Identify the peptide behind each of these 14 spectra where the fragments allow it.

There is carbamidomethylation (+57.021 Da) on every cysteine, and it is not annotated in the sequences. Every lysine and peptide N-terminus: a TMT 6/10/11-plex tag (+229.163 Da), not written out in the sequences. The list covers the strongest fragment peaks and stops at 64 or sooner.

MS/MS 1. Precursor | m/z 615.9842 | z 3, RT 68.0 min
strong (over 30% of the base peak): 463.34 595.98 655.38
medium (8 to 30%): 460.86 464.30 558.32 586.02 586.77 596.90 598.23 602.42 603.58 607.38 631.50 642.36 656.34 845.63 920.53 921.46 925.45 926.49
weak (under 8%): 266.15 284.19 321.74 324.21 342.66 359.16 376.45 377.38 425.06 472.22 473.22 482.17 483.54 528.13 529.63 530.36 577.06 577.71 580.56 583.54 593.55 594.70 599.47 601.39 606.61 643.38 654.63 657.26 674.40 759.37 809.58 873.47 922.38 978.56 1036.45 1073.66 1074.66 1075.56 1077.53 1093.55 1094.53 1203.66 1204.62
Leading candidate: APEQPPAPGEPTPDGR at M+1
Probability: 0.85
Ions assigned: 460.86 b7++, 463.34 y9++, 586.77 y12-H2O++, 595.98 y12++, 602.42 b10++, 642.36 y6, 643.38 y6 isotope, 655.38 b4, 656.34 b4 isotope, 920.53 b7, 921.46 b7 isotope, 925.45 y9, 926.49 y9 isotope, 1074.66 b9, 1093.55 y11, 1094.53 y11 isotope, 1203.66 b10, 1204.62 b10 isotope

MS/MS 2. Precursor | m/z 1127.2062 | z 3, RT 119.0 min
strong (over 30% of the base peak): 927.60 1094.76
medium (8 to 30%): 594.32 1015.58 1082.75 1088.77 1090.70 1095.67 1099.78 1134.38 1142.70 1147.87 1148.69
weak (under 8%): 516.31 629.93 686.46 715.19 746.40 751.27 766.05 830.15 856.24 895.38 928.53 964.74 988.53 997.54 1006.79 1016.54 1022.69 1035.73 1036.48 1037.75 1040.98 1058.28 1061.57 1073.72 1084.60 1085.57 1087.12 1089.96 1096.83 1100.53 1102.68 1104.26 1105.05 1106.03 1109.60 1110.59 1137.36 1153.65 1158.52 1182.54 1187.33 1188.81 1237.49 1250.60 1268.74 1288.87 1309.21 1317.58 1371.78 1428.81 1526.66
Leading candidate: RTLNAEGTDALGPNVDGT[+79.9663]SVSPGDTEPMIR
Probability: 0.40
Next best: RTLNAEGTDALGPNVDGTS[+79.9663]VSPGDTEPMIR 0.35; RTLNAEGTDALGPNVDGTSVS[+79.9663]PGDTEPMIR 0.05
The peaks do not settle the modification site.
Ions assigned, taking the likeliest candidate: 516.31 y4, 594.32 b9++, 746.40 y6, 927.60 b16++ or y18-H3PO4++, 1015.58 y9, 1016.54 y9 isotope, 1040.98 b19-H3PO4++, 1061.57 y20++, 1084.60 y10-H2O, 1088.77 y21-NH3++, 1094.76 parent-H3PO4+++, 1102.68 y10, 1134.38 b21-H3PO4++, 1182.54 b22-H3PO4++, 1268.74 b24-H3PO4++, 1526.66 y14

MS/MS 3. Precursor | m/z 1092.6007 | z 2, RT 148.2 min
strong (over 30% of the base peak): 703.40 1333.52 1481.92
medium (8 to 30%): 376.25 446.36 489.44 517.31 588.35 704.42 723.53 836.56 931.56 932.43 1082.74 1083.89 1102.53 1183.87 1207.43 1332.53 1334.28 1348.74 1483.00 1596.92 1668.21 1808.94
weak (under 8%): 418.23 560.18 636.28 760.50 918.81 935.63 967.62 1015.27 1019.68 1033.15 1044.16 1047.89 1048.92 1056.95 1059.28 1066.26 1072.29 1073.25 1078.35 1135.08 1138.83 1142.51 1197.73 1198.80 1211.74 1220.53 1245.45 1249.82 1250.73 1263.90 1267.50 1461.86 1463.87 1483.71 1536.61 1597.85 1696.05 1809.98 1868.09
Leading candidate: SEAAN[+0.9840]GNLDFVLSFLK
Probability: 0.98
Ions assigned: 376.25 y1, 418.23 a2, 446.36 b2, 489.44 y2, 517.31 b3, 588.35 b4, 703.40 b5, 704.42 b5 isotope, 723.53 y4, 760.50 b6, 836.56 y5, 935.63 y6, 1082.74 y7, 1083.89 parent-H2O++, 1102.53 b9, 1197.73 y8, 1198.80 y8 isotope, 1249.82 b10, 1250.73 b10 isotope, 1348.74 b11, 1461.86 b12, 1463.87 y11-H2O, 1481.92 y11, 1483.00 y11 isotope, 1596.92 y12, 1597.85 y12 isotope, 1696.05 b14, 1808.94 b15, 1809.98 b15 isotope, 1868.09 y15

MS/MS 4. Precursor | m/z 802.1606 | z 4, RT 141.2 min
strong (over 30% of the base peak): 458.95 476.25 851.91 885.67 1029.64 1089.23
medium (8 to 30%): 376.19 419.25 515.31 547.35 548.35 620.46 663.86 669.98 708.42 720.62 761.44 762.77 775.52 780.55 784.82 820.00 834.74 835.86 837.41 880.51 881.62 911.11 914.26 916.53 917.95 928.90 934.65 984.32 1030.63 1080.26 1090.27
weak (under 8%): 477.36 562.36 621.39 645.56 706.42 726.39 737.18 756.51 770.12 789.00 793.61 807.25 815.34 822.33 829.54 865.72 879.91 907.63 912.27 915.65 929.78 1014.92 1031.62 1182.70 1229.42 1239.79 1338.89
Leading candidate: IVECQGLPIVN[+0.9840]GQCDPYATVTLAGPFR
Probability: 0.75
Next best: IVECQGLPIVNGQ[+0.9840]CDPYATVTLAGPFR 0.05
The peaks do not settle the modification site.
Ions assigned, taking the likeliest candidate: 419.25 y3, 458.95 b6++, 476.25 y4, 477.36 y4 isotope, 515.31 b7++, 547.35 y5, 620.46 b9++, 669.98 b10++, 761.44 y7, 775.52 y14-H2O++, 784.82 y14++, 820.00 b13++, 916.53 b6, 934.65 y17++, 984.32 y18++, 1029.64 b7, 1030.63 b7 isotope, 1080.26 y20-H2O++, 1089.23 y20++, 1239.79 b9, 1338.89 b10

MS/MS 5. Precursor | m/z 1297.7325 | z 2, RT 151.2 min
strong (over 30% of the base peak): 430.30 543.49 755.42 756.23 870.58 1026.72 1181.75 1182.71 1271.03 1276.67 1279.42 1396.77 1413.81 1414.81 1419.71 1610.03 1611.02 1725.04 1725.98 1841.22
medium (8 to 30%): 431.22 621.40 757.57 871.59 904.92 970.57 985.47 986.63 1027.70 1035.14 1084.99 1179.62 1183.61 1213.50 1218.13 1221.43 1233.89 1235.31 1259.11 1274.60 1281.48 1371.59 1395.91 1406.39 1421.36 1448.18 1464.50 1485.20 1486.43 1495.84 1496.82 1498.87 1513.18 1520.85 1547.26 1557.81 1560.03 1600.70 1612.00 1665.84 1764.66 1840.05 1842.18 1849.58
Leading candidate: LSLPDN[+0.9840]DLTTLPASIANLINLR
Probability: 0.90
Ions assigned: 430.30 b2, 543.49 b3, 755.42 b5, 870.58 b6, 871.59 b6 isotope, 985.47 b7, 1026.72 y19++, 1181.75 y11, 1182.71 b9-NH3, 1183.61 b9-NH3 isotope, 1395.91 y13, 1396.77 b11-NH3, 1413.81 b11, 1414.81 b11 isotope, 1496.82 y14, 1610.03 y15, 1611.02 y15 isotope, 1725.04 y16, 1840.05 y17

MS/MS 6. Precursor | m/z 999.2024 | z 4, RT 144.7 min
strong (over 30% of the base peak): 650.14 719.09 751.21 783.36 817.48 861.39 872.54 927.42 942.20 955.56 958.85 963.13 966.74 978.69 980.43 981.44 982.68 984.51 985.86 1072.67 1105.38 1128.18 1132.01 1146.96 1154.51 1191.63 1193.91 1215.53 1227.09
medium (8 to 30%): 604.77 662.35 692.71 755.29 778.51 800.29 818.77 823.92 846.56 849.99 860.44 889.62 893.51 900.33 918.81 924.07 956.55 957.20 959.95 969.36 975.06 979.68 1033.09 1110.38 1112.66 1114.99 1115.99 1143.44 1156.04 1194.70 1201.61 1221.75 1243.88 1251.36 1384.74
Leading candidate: LISDFEDTDGEGGAY[+79.9663]TDNELDEPAEEPLVSSITR
Probability: 0.25
Next best: LISDFEDTDGEGGAYT[+79.9663]DNELDEPAEEPLVSSITR 0.15; LIS[+79.9663]DFEDTDGEGGAYTDNELDEPAEEPLVSSITR 0.10
The peaks do not settle the modification site.
Ions assigned, taking the likeliest candidate: 662.35 y6, 872.54 y8, 1105.38 b18++, 1112.66 y10-H2O, 1201.61 y11, 1215.53 y21++, 1243.88 y22++

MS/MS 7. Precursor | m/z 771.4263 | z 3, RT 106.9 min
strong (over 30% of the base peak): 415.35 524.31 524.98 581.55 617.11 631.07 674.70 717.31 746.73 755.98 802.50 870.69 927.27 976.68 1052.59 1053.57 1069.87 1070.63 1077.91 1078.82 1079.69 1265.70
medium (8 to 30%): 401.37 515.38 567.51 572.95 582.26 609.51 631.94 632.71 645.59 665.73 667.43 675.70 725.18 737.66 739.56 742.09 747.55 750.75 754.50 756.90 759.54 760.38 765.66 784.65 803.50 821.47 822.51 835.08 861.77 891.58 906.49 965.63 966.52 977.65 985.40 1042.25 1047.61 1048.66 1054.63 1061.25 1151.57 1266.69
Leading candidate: no reliable match

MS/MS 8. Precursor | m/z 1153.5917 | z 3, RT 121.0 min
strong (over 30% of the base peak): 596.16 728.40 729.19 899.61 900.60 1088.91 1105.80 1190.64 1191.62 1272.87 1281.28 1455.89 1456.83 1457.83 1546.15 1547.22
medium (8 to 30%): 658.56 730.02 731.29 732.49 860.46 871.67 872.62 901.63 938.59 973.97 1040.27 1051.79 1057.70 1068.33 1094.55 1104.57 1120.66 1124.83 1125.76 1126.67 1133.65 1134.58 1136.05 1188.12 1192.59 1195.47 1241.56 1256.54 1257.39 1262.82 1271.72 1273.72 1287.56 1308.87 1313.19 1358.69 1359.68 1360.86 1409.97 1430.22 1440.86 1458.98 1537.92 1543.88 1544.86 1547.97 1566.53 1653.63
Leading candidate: VGGTNLGAPGAFGQSPFSQPPAPPHQNTFPPR at M+1
Probability: 0.55
Next best: VGGTNLGAPGAFGQSPFSQPPAPPHQN[+0.9840]TFPPR 0.20; VGGTNLGAPGAFGQSPFSQPPAPPHQ[+0.9840]NTFPPR 0.10
Ions assigned, taking the likeliest candidate: 596.16 y10++, 658.56 b5, 728.40 y13++, 899.61 b8, 900.60 b8 isotope, 1124.83 b11, 1125.76 b11 isotope, 1190.64 y10, 1271.72 b12, 1358.69 y12, 1455.89 y13, 1456.83 b14, 1543.88 b15

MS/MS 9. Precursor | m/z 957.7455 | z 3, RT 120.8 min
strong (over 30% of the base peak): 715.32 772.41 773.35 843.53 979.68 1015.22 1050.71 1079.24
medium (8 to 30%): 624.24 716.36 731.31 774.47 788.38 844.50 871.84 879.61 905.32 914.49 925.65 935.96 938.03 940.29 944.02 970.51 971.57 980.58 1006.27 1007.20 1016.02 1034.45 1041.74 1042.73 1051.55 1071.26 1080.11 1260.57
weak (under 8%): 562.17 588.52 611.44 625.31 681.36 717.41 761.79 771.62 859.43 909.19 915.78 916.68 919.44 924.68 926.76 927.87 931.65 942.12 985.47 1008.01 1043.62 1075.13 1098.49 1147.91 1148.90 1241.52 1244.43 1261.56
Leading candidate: unassigned

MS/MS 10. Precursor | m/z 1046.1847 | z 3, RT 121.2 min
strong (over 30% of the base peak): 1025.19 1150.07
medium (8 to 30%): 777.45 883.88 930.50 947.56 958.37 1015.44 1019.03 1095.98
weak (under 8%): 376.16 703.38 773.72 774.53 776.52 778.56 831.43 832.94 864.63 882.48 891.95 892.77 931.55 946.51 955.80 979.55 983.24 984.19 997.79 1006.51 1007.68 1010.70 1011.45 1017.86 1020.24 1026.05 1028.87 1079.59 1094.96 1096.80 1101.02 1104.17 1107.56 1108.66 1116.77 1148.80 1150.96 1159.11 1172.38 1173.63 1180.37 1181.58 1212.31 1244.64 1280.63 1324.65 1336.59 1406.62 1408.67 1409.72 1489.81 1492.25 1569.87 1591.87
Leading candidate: SIMAAAGVP[+15.9949]VVEGYHGEDQ[+0.9840]SDQCLK
Probability: 0.20
Next best: SIM[+15.9949]AAAGVPVVEGYHGEDQ[+0.9840]SDQCLK 0.10
The peaks do not settle the modification site.
Ions assigned, taking the likeliest candidate: 703.38 b5, 774.53 b6, 777.45 y4, 778.56 y4 isotope, 831.43 b7, 864.63 b15++, 883.88 y13++, 930.50 b8, 931.55 b8 isotope, 979.55 y6, 1015.44 b18++, 1079.59 b19++, 1104.17 y17++, 1324.65 b23++, 1409.72 y10

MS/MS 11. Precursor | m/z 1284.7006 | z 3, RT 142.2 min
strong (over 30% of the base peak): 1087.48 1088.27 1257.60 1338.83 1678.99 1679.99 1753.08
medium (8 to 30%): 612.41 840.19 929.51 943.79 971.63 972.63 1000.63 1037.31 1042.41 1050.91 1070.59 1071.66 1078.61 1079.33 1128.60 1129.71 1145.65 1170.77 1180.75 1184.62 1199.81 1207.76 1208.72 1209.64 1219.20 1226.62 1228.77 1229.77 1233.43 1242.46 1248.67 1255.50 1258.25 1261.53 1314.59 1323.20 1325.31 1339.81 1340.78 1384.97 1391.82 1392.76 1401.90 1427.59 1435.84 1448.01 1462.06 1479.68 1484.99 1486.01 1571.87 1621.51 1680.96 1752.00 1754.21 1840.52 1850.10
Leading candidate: VIGTLEEVHMPQN[+0.9840]GINHPGITALAQAFAVNPLLR at M+1
Probability: 0.85
Ions assigned: 612.41 y5, 840.19 b13++, 929.51 y8, 971.63 b7, 972.63 b7 isotope, 1000.63 y9, 1050.91 b17++, 1070.59 b8, 1071.66 b8 isotope, 1087.48 y21++, 1128.60 y10, 1199.81 y11, 1207.76 b9, 1257.60 y24++, 1323.20 y25++, 1338.83 b10, 1339.81 b10 isotope, 1435.84 b11, 1462.06 b26++, 1484.99 y14, 1678.99 b13, 1679.99 b13 isotope, 1752.00 y17, 1753.08 y33-H2O++

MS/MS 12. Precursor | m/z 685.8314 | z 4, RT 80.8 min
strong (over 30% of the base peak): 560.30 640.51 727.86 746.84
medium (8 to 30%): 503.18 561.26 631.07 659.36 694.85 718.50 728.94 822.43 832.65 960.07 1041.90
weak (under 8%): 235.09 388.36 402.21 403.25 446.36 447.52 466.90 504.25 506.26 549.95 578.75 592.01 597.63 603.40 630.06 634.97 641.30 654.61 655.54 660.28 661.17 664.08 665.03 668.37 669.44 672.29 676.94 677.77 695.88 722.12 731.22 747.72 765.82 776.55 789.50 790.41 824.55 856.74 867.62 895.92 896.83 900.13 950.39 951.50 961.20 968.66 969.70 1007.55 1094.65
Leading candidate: N[+0.9840]NYRNAHSATTWSGQYVGGAEAR
Probability: 0.45
Next best: NNYRN[+0.9840]AHSATTWSGQYVGGAEAR 0.25; NN[+0.9840]YRNAHSATTWSGQYVGGAEAR 0.20
The peaks do not settle the modification site.
Ions assigned, taking the likeliest candidate: 446.36 y4, 503.18 y5, 560.30 y6, 561.26 y6 isotope, 640.51 b15+++ or y12++, 659.36 y7, 660.28 y7 isotope, 694.85 b16+++, 727.86 b17+++, 746.84 b18+++, 822.43 y8, 832.65 b21+++, 867.62 b13++, 895.92 b14++, 950.39 y9, 960.07 b15++, 1007.55 y10, 1041.90 b16++, 1094.65 y11

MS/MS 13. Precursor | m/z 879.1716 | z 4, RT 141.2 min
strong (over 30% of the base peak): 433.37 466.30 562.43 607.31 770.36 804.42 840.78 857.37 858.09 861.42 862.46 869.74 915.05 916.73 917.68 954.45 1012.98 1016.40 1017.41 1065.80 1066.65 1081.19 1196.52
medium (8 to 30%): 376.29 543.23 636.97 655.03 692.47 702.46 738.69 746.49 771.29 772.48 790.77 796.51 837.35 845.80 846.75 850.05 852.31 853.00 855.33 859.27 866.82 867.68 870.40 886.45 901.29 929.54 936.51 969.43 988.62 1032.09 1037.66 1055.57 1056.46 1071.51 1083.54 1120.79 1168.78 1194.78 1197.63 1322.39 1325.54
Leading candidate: VAEDLESEGLMAEEVQAVQQQEVYGMM[+15.9949]PR at M+2
Probability: 0.45
Next best: VAEDLESEGLMAEEVQAVQQQEVYGM[+15.9949]MPR at M+2 0.40
The peaks do not settle the modification site.
Ions assigned, taking the likeliest candidate: 607.31 y5, 770.36 y6, 771.29 y6 isotope, 840.78 y14++, 852.31 y7-NH3, 858.09 b14-H2O++, 866.82 b14++, 886.45 b6, 916.73 b15++, 1016.40 b17++, 1065.80 b18++, 1120.79 y19++ or b19-H2O++, 1322.39 b22++

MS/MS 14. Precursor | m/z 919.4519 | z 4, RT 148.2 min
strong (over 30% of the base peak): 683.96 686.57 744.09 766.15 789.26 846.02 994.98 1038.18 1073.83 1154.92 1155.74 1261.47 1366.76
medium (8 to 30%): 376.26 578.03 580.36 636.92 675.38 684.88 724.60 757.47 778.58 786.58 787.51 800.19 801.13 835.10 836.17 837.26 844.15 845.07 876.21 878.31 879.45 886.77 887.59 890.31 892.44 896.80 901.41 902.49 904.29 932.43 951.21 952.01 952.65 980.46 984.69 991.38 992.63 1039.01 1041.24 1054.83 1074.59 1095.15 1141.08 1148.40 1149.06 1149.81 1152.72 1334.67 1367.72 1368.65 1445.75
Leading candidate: RATLDEEDLVDSLSEGDAYPN[+0.9840]GLQVNFHSPR
Probability: 0.90
Ions assigned: 578.03 y10++, 580.36 b8++, 636.92 b9++, 683.96 y12++, 686.57 b10++, 744.09 b11++, 757.47 y6, 786.58 b5, 787.51 b12++, 801.13 y14++, 844.15 b13++, 980.46 b16++, 984.69 y8, 994.98 y18++, 1038.18 b17++, 1073.83 b18++ or y29+++, 1095.15 y20++, 1152.72 y21++, 1154.92 b19++, 1261.47 b21++, 1366.76 y12, 1367.72 y12 isotope

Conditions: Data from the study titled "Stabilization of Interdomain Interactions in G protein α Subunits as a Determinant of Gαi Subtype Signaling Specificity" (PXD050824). Sample from Homo sapiens. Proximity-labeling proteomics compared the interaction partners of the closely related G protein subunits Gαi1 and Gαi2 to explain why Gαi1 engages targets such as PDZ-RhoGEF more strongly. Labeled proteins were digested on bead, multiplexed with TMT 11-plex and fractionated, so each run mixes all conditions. Digestion was done with trypsin. Mass spectrometer Orbitrap Fusion, fragmentation CID. Fragment tolerance: 0.5 m/z.